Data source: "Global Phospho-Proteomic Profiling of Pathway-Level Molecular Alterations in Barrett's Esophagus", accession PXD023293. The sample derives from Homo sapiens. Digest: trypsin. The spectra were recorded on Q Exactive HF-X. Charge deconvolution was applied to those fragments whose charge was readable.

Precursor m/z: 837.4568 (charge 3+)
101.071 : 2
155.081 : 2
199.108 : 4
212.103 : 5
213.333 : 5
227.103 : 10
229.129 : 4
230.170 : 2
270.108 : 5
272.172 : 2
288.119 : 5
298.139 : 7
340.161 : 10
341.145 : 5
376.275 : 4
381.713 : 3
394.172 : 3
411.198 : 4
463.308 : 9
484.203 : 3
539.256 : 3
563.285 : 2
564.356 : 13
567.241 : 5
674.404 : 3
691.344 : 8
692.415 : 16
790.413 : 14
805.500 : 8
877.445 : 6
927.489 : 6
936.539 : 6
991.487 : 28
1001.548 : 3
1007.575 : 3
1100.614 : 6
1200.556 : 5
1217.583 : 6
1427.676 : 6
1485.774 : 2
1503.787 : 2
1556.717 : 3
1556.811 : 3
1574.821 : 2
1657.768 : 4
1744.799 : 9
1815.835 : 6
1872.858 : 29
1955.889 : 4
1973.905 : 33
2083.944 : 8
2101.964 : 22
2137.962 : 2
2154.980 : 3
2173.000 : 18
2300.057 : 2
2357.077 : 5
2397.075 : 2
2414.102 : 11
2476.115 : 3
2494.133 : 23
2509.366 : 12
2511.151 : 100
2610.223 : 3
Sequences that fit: {"SAELNK[TMT6plex]EVSTNTAMIQTSK[TMT6plex]": "very strong"}
Mods: a TMT 6/10/11-plex tag on K6 and a TMT 6/10/11-plex tag on K19; Precursor error: +0.9 ppm; Matched intensity: 17%; Bonds covered: 10 of 18; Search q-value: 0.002; From protein: Keratin, type I cytoskeletal 13 (KRT13, P13646); Residues: 300-318; Taxon: Homo sapiens; Measured neutral mass: 2509.349 Da; Order not fixed by the main ion series: S1-E3, L4-E7, S9-T12
Assigned peaks:
692.415  y(4)
564.356  y(3)
463.308  y(2)
805.500  y(5)
936.539  y(6)
1100.614  b(8)
288.119  b(3)
270.108  b(3)-H2O
376.275  y(1)
674.404  y(4)-H2O
1007.575  y(7)
1556.811  b(13)-H2O
1001.548  b(7)
1574.821  b(13)
1503.787  b(12)
230.170  intact tag
1485.774  b(12)-H2O
101.071  imm(Q)